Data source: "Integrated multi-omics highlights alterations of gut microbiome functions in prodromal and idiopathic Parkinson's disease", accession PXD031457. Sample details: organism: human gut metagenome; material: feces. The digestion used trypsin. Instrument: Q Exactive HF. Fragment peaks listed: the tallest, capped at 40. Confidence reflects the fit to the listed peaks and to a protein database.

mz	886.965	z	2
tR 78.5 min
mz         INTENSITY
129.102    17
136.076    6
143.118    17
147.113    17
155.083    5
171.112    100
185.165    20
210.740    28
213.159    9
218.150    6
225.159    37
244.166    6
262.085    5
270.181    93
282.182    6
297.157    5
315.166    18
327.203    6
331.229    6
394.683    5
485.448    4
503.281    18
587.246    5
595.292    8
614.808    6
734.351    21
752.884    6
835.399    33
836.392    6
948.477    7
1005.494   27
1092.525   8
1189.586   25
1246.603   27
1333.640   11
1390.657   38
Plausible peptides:
- VAVIGSGPSGLTC[Carbamidomethyl]AGDLAK [99%]
Monoisotopic mass: 1771.9138 Da
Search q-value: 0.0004
Observed mass: 1771.915 Da
Residues the ladder does not order: V1-A2, C13-A14, G15-D16
Peak identities: b(2) at 171.112, b(3) at 270.181, y(15) at 1390.657, y(8) at 835.399, y(10) at 1005.494, y(13) at 1246.603, y(12) at 1189.586, y(7) at 734.351, internal VI-28 at 185.165, internal IGSG at 315.166, y(5) at 503.281, a(2) at 143.118, y(1)-18 at 129.102, y(1) at 147.113, y(14) at 1333.640, internal VI at 213.159, y(12)^2 at 595.292, y(11) at 1092.525, y(9) at 948.477, y(2) at 218.150, y(3) at 331.229, y(13)-18^2 at 614.808, internal TC[Carbamidomethyl] at 262.085